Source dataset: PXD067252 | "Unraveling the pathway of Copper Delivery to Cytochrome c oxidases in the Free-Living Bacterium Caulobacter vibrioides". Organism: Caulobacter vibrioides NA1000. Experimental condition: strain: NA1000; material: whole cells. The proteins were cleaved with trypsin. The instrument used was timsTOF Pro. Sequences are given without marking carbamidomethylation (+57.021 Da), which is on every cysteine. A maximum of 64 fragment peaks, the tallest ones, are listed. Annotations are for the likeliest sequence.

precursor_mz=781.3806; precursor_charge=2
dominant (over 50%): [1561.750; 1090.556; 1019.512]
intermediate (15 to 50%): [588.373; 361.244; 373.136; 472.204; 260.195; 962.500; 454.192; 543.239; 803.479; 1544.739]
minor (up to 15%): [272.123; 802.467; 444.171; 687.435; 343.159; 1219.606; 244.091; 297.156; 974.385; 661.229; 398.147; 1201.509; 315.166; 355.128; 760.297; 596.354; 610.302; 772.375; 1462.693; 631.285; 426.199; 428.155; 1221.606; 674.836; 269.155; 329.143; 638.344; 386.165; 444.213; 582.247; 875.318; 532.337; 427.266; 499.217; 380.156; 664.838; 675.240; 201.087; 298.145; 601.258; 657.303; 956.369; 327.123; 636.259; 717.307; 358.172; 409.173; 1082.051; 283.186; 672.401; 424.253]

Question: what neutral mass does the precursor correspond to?
Mass (neutral) 1560.747 Da, computed as (m/z − 1.00728) × 2.

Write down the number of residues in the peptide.
The peptide has 16 residues.

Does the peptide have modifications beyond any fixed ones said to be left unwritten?
No, none to report.

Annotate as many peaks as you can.
mz,ion
201.087,AE internal
244.091,DGA internal
260.195,y2+
272.123,b3+
315.166,a4+
329.143,GAEA internal
343.159,b4+
361.244,y3+
373.136,DGAE internal
454.192,b5-H2O+
472.204,b5+
543.239,b6+
582.247,b7-H2O+
588.373,y6+
610.302,y12++
687.435,y7+
760.297,b8+
772.375,prec-H2O++
802.467,y8+
875.318,b9+
956.369,b10-H2O+
962.500,y9+
974.385,b10+
1019.512,y10+
1090.556,y11+
1201.509,b13+
1219.606,y12+
1462.693,y15+
1561.750,prec+

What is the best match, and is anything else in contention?
1) VDGAEAGCDVGGITLK, probability 99%